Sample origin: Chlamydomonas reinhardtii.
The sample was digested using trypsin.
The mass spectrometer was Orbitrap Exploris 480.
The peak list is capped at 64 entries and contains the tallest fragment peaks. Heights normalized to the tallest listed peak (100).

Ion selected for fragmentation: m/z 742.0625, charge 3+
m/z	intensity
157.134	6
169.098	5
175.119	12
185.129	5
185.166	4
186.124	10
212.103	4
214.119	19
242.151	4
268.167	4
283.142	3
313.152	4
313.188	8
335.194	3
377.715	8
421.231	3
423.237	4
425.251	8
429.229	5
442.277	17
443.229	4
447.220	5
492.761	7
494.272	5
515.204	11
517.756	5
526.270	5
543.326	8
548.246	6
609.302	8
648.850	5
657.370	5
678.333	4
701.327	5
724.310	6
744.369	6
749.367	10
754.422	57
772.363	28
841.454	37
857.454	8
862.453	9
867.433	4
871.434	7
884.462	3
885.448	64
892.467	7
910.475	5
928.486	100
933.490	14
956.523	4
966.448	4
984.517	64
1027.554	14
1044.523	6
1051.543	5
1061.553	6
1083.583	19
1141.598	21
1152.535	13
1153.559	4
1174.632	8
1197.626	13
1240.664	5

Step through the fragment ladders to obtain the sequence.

Precursor: m/z 742.0625; charge: 3+; neutral mass: 2223.166 Da.

From the C-terminus, the y series, with water plus one proton (19.018) as its origin:
y1 175.119: +156.101 = R
y(n) 442.277: +267.158 = an unassigned stretch
y(n) 543.326: +101.049 = T
y(n) 657.370: +114.044 = N
y(n) 754.422: +97.052 = P
y(n) 841.454: +87.032 = S
y(n) 928.486: +87.032 = S
y(n) 1027.554: +99.068 = V
y(n) 1141.598: +114.044 = N
y(n) 1240.664: +99.066 = V
Mass difference, last y ion to MH+: 983.51 = an unassigned stretch

b series, N-terminal end first, starting from the mass of a proton (1.007):
b2 185.129: +184.122 = tentatively A + L/I, order unknown
b4 423.237: +238.108 = tentatively H + T, order unknown
b5 494.272: +71.035 = A
b6 609.302: +115.030 = D
b7 772.363: +163.061 = Y
b8 885.448: +113.085 = L/I
b9 984.517: +99.069 = V
b10 1083.583: +99.066 = V
b11 1197.626: +114.043 = N

These steps get as far as <184.122><238.108>ADYLVVNVSSPNT<267.158>R, leaving the gaps open. I and L are not distinguished.

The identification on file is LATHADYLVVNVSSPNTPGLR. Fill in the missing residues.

184.122: LA, 184.121 by calculation
238.108: TH, 238.107 by calculation
267.158: PGL, 267.158 by calculation
Total: 2223.165 Da calculated, 2223.166 Da from the precursor.

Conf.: confident
Interpreted peaks: 928.486 -> y9; 984.517 -> b9; 885.448 -> b8; 754.422 -> y7; 841.454 -> y8; 772.363 -> b7; 1141.598 -> y11; 214.119 -> internal VN; 1083.583 -> b10; 442.277 -> y4; 1027.554 -> y10; 1197.626 -> b11; 175.119 -> y1; 186.124 -> internal VN-CO; 377.715 -> y7^2; 857.454 -> a8; 543.326 -> y5; 313.188 -> internal VVN; 609.302 -> b6; 425.251 -> y4-NH3; 892.467 -> y17-H2O^2; 492.761 -> b9^2; 157.134 -> a2; 744.369 -> a7; 1240.664 -> y12; 657.370 -> y6; 185.129 -> b2; 910.475 -> y9-H2O; 494.272 -> b5; 648.850 -> b12^2; 956.523 -> a9; 867.433 -> b8-H2O; 212.103 -> internal PN; 443.229 -> b8^2; 313.152 -> internal PNT; 268.167 -> b3-H2O; 423.237 -> b4; 421.231 -> y8^2